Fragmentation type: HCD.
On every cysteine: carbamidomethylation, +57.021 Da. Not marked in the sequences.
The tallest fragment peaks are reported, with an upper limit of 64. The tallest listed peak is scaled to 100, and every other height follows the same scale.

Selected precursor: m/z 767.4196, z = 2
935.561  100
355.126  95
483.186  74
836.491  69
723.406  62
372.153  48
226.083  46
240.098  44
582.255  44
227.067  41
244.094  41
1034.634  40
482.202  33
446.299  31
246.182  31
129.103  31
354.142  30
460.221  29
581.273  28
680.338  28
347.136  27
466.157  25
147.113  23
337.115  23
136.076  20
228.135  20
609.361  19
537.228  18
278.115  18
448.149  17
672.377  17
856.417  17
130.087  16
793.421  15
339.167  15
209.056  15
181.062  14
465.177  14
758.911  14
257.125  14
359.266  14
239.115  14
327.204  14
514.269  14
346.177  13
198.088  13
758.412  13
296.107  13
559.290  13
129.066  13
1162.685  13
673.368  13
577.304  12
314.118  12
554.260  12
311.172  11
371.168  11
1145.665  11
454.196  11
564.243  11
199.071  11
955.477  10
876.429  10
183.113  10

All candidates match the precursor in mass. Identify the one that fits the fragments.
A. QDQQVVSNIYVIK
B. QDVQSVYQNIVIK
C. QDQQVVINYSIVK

Chosen: C (QDQQVVINYSIVK).

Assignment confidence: confident, 99%
Assignments:
y(1) +K: 147.113
y(2) +V: 246.182
y(3) +I: 359.266
y(4) +S: 446.299
y(5) +Y: 609.361
y(6) +N: 723.406
y(7) +I: 836.491
y(8) +V: 935.561
y(9) +V: 1034.634
y(10) +Q: 1162.685
b(2) +QD: 244.094
b(3) +Q: 372.153
y(1)-H2O: 129.103
y(1)-NH3: 130.087
y(10)-NH3: 1145.665
b(2)-H2O: 226.083
b(2)-NH3: 227.067
b(3)-H2O: 354.142
b(3)-NH3: 355.126
b(4)-H2O: 482.202
b(4)-NH3: 483.186
b(5)-H2O: 581.273
b(5)-NH3: 582.255
b(6)-H2O: 680.338
b(7)-H2O: 793.421
prec-H2O++: 758.412
prec-NH3++: 758.911
internal QV: 228.135
internal QQ: 257.125
internal NY: 278.115
internal QVV: 327.204
imm Y: 136.076